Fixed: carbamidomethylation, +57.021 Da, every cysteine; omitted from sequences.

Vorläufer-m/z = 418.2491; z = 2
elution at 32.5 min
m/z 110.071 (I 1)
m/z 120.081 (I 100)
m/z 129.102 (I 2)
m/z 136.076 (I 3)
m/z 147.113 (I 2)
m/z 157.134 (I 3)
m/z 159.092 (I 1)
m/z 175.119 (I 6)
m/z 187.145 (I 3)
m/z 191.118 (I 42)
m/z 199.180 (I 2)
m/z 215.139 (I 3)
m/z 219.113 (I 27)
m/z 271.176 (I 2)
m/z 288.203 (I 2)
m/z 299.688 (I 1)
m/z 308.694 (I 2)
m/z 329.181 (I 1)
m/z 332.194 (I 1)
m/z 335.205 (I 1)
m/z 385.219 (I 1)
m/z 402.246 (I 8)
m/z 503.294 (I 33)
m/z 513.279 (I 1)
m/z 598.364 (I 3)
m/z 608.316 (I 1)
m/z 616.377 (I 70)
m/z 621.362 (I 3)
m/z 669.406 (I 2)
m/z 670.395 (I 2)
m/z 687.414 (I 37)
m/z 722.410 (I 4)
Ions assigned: 120.081 [imm(F)], 175.119 [y1+], 187.145 [internal-LT-CO], 191.118 [a2+], 215.139 [internal-LT], 219.113 [b2+], 271.176 [y2-NH3+], 288.203 [y2+], 299.688 [y5-H2O++], 308.694 [y5++], 329.181 [internal-LTN], 332.194 [b3+], 335.205 [y6-H2O++], 385.219 [y3-NH3+], 402.246 [y3+], 503.294 [y4+], 598.364 [y5-H2O+], 616.377 [y5+], 669.406 [y6-H2O+], 687.414 [y6+]
Possible peptides: {"FALTNLR at M+1": 0.90, "LTVEFVK": 0.05}
Modified residues: none; Residues the ladder does not order: none

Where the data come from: Source species: Scophthalmus maximus. Sample details: material: liver lipid droplets; time: 48 hours post-injection; treatment: PBS injection (control). Enzyme: trypsin. Run on Q Exactive HF, fragmented with HCD.